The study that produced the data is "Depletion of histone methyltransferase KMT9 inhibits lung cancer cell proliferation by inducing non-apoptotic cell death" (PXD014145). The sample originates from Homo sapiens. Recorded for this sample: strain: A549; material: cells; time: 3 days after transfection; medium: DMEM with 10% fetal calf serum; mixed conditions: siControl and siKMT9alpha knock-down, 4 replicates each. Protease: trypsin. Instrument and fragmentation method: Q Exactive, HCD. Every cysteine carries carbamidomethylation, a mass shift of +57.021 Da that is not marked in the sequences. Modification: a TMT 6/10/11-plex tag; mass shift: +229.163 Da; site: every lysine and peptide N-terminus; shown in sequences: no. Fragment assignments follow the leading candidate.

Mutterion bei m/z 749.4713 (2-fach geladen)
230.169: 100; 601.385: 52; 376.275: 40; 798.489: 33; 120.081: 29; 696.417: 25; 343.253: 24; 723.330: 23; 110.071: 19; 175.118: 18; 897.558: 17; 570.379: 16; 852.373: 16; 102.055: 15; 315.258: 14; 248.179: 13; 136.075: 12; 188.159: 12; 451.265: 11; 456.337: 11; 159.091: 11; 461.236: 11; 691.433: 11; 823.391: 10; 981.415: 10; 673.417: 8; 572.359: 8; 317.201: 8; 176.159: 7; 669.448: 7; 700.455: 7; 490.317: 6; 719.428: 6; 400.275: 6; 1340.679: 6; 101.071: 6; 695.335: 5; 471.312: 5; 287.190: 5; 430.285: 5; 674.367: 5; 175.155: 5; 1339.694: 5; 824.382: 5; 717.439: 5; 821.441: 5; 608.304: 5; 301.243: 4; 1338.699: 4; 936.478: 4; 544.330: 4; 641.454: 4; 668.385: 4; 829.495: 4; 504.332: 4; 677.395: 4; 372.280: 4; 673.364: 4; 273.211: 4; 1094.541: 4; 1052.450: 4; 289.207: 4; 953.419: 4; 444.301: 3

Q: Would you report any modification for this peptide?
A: No.

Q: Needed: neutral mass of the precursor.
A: A neutral mass of 1496.928 Da follows from (m/z − 1.00728) × 2.

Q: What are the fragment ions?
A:
- Q immonium, 101.07
- E immonium, 102.06
- intact tag, 230.17
- a1, 315.26
- b1, 343.25
- y1, 376.28
- b2, 456.34
- y2, 504.33
- b3, 570.38
- y3, 601.39
- a4, 641.45
- b4, 669.45
- y4, 700.46
- b5, 798.49
- y5, 829.50
- b6, 897.56

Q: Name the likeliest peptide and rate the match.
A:
- LLNVEVPQK (confidence 0.99)